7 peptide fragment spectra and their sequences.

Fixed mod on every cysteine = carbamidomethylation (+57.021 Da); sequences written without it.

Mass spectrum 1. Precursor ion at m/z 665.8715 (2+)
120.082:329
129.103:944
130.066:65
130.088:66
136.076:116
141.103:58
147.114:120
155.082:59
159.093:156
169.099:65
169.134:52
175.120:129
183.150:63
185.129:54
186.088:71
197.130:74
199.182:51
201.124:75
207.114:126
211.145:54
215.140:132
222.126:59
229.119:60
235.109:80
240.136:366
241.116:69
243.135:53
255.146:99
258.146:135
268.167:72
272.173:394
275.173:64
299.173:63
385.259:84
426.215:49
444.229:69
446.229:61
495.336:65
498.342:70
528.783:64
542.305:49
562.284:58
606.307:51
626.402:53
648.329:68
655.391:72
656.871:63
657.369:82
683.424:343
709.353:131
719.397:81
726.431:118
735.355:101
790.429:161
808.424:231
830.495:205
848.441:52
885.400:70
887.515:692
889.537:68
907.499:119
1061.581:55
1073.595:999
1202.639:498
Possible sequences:
#1 KEWGFGQLIPR	very strong, 99%
What each peak is: 175.120: y1, 272.173: y2, 385.259: y3, 498.342: y4, 626.402: y5, 683.424: y6, 830.495: y7, 887.515: y8, 1073.595: y9, 1202.639: y10, 258.146: b2, 444.229: b3, 255.146: y2-NH3, 528.783: y9-NH3²⁺, 240.136: b2-H2O, 426.215: b3-H2O, 656.871: prec-H2O²⁺, 183.150: int. IP-CO, 186.088: int. GQ, 211.145: int. IP, 299.173: int. GQL, 120.082: Imm-F, 159.093: Imm-W, 657.369: prec-H2O²⁺ iso1

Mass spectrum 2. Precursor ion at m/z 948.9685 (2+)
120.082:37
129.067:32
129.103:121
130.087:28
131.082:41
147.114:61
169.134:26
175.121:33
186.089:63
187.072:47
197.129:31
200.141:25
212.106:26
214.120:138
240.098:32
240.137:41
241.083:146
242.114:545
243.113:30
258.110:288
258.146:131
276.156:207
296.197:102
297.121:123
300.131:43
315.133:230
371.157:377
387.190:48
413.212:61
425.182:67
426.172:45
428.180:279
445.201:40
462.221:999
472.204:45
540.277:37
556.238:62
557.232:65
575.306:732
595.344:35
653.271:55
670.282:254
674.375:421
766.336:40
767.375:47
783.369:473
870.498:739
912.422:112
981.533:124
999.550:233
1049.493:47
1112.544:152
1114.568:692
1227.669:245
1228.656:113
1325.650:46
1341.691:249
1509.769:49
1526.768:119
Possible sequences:
#1 (ac)-AQEGQNIDEPVVIGEEK	very strong, 99%
What each peak is: 147.114: y1, 276.156: y2, 462.221: y4, 575.306: y5, 674.375: y6, 870.498: y8, 999.550: y9, 1114.568: y10, 1341.691: y12, 1526.768: y14, 242.114: b2, 371.157: b3, 428.180: b4, 556.238: b5, 670.282: b6, 783.369: b7, 129.103: y1-H2O, 130.087: y1-NH3, 258.146: y2-H2O, 387.190: y3-H2O, 445.201: y4-NH3, 981.533: y9-H2O, 1509.769: y14-NH3, 766.336: b7-NH3, 214.120: a2, 169.134: int. PV-CO, 186.089: int. GQ, 187.072: int. EG, 197.129: int. PV, 240.098: int. QE-H2O, 258.110: int. QE, 296.197: int. PVV, 297.121: int. QEG-H2O, 300.131: int. GQN, 315.133: int. QEG, 472.204: int. NIDE, 595.344: int. PVVIGE

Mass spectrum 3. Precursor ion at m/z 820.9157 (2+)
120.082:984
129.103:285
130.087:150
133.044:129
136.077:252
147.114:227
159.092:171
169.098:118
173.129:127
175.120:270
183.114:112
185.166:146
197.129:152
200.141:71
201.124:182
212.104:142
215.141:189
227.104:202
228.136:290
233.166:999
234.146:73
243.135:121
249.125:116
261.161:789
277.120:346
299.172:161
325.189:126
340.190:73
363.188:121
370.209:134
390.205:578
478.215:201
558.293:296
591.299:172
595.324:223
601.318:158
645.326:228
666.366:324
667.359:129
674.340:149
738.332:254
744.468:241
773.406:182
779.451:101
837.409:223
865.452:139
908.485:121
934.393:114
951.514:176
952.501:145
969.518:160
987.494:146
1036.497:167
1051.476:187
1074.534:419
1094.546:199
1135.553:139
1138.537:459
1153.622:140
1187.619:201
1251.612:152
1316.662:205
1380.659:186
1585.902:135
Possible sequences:
#1 IFEISDVVM(ox)LDESK	very strong, 99%
What each peak is: 147.114: y1, 234.146: y2, 363.188: y3, 478.215: y4, 591.299: y5, 738.332: y6, 837.409: y7, 1138.537: y10, 1251.612: y11, 1380.659: y12, 261.161: b2, 390.205: b3, 129.103: y1-H2O, 130.087: y1-NH3, 674.340: y6-CH4SO, 773.406: y7-CH4SO, 1074.534: y10-CH4SO, 1187.619: y11-CH4SO, 1316.662: y12-CH4SO, 233.166: a2, 120.082: Imm-F

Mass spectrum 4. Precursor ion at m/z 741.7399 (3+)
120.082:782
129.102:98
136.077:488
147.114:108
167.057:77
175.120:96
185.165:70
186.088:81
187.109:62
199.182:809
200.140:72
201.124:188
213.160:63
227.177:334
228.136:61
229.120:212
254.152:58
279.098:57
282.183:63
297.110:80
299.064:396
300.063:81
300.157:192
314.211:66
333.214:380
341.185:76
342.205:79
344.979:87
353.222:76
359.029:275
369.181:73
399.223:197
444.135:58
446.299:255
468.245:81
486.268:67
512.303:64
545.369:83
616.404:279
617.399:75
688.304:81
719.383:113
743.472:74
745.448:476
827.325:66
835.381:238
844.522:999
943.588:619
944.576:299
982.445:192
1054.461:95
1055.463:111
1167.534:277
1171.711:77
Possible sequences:
#1 LISGDSDFFANLVVEAVLSVK	very strong, 99%
What each peak is: 147.114: y1, 333.214: y3, 446.299: y4, 545.369: y5, 616.404: y6, 745.448: y7, 844.522: y8, 943.588: y9, 227.177: b2, 314.211: b3, 688.304: b7, 835.381: b8, 982.445: b9, 1167.534: b11, 129.102: y1-H2O, 353.222: b4-H2O, 468.245: b5-H2O, 199.182: a2, 185.165: int. LV-CO, 186.088: int. AN, 187.109: int. SV, 200.140: int. NL-CO, 201.124: int. IS, 213.160: int. LV, 228.136: int. NL, 229.120: int. VE, 300.157: int. VEA, 399.223: int. VVEA, 120.082: Imm-F

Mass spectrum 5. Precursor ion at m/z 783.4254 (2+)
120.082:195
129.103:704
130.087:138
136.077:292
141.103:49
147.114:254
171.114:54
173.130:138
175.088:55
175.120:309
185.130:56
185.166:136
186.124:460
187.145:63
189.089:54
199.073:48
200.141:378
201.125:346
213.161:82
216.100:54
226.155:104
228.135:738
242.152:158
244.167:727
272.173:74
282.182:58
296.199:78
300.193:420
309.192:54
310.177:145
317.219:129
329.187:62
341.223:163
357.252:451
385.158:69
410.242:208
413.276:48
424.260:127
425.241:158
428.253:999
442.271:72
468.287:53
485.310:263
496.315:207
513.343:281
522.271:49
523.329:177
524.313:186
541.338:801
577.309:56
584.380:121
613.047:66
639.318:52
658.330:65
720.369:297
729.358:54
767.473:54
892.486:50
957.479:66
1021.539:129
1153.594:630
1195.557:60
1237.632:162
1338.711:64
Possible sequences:
#1 NLGKPVDLAGQYYK	very strong, 99%
What each peak is: 147.114: y1, 310.177: y2, 658.330: y5, 729.358: y6, 957.479: y8, 1153.594: y10, 577.309: y10²⁺, 1338.711: y12, 228.135: b2, 129.103: y1-H2O, 130.087: y1-NH3, 410.242: b8-H2O²⁺, 200.141: a2, 242.152: int. LAG, 425.241: int. PVDL, 136.077: Imm-Y

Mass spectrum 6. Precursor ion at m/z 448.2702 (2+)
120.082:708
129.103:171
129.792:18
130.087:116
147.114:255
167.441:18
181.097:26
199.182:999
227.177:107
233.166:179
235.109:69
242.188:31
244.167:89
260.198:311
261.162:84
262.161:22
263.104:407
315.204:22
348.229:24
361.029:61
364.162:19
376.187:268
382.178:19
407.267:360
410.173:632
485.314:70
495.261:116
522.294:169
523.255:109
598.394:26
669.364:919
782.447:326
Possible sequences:
#1 IIFDFLK	very strong, 99%
What each peak is: 147.114: y1, 260.198: y2, 407.267: y3, 522.294: y4, 669.364: y5, 782.447: y6, 227.177: b2, 129.103: y1-H2O, 130.087: y1-NH3, 242.188: y2-H2O, 199.182: a2, 233.166: int. IF-CO, 235.109: int. FD-CO, 261.162: int. IF, 263.104: int. FD, 376.187: int. IFD, 410.173: int. FDF, 523.255: int. IFDF, 120.082: Imm-F

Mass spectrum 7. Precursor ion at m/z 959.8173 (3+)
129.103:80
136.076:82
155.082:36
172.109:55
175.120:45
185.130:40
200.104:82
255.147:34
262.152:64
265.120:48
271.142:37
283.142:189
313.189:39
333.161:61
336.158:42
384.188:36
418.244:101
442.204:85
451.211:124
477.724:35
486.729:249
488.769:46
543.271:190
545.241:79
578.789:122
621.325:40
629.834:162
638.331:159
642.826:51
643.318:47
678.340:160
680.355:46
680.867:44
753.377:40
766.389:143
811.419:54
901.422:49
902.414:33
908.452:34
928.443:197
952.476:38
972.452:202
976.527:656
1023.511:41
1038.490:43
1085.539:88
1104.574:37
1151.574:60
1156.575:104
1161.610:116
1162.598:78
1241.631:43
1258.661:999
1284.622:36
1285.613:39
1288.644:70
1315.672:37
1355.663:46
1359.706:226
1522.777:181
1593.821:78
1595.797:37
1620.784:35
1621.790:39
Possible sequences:
#1 M(ox)GKPDPSTAALAQAYTPGQPIQGYGVSR	very strong, 99%
What each peak is: 175.120: y1, 262.152: y2, 418.244: y4, 638.331: y6, 766.389: y7, 976.527: y9, 488.769: y9²⁺, 1104.574: y10, 1161.610: y11, 1258.661: y12, 629.834: y12²⁺, 1359.706: y13, 680.355: y13²⁺, 1522.777: y14, 1593.821: y15, 333.161: b3, 545.241: b5, 901.422: b9, 451.211: b9²⁺, 972.452: b10, 486.729: b10²⁺, 1085.539: b11, 543.271: b11²⁺, 1156.575: b12, 578.789: b12²⁺, 1284.622: b13, 642.826: b13²⁺, 1355.663: b14, 678.340: b14²⁺, 172.109: y3-H2O²⁺, 1241.631: y12-NH3, 621.325: y12-NH3²⁺, 753.377: y14-NH3²⁺, 442.204: b9-H2O²⁺, 908.452: b10-CH4SO, 477.724: b10-H2O²⁺, 155.082: int. PG, 185.130: int. AL, 200.104: int. AQ, 265.120: int. YT, 271.142: int. AQA, 283.142: int. PGQ, 313.189: int. LAQ, 336.158: int. AYT, 384.188: int. TPGQ, 136.076: Imm-Y

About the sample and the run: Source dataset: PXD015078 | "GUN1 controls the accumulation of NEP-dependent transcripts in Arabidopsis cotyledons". Species: Arabidopsis thaliana. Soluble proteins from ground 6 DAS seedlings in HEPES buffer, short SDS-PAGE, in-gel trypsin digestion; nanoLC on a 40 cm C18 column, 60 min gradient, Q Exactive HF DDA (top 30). The sample was digested using trypsin.